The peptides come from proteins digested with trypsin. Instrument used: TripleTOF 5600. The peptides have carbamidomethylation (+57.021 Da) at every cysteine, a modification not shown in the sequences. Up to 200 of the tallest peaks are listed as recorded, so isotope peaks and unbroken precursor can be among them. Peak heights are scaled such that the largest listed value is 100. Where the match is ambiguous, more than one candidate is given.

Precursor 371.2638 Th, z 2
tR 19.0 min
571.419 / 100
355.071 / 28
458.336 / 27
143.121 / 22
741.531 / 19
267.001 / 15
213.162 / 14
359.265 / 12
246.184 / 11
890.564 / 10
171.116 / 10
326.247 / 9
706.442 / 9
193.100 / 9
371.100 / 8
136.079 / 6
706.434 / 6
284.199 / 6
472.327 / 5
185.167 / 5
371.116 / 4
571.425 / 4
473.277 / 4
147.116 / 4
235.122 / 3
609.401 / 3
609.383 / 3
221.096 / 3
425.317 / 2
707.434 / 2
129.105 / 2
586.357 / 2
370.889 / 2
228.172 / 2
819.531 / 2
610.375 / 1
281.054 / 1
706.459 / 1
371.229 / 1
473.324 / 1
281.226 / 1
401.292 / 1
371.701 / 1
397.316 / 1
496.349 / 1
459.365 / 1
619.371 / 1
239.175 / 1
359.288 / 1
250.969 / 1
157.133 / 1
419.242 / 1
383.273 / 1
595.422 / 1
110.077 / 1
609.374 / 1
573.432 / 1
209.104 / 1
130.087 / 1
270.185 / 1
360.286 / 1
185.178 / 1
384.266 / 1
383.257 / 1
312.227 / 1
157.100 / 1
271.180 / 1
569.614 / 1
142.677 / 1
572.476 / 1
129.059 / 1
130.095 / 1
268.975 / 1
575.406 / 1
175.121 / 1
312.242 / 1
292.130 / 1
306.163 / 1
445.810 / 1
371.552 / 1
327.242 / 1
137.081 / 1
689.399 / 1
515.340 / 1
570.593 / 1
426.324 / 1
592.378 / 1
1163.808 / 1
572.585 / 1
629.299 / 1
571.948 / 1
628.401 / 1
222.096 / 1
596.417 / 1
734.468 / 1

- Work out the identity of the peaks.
  147.116 y1 +K, 246.184 y2 +V, 359.265 y3 +I, 458.336 y4 +V, 571.419 y5 +I, 171.116 b2 +GI, 284.199 b3 +I, 383.273 b4 +V, 496.349 b5 +I, 595.422 b6 +V, 130.087 y1-NH3, 228.172 y2-H2O, 143.121 a2, 741.531 p, 185.167 int(IV-CO), 213.162 int(IV), 326.247 int(IIV), 425.317 int(IVIV), 426.324 int(IVIV) M+1

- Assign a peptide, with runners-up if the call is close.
  GIIVIVK (prob. 0.99)

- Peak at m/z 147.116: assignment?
  m/z 147.116 corresponds to y1, i.e. the last residue (K), charge 1+.

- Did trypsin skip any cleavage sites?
  The peptide contains none.

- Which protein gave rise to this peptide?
  Aldo_ket_red domain-containing protein (TASK_LOCUS234, A0A0R3VSS4, Taenia asiatica), residues 255 to 261 (shared; other genes: 1).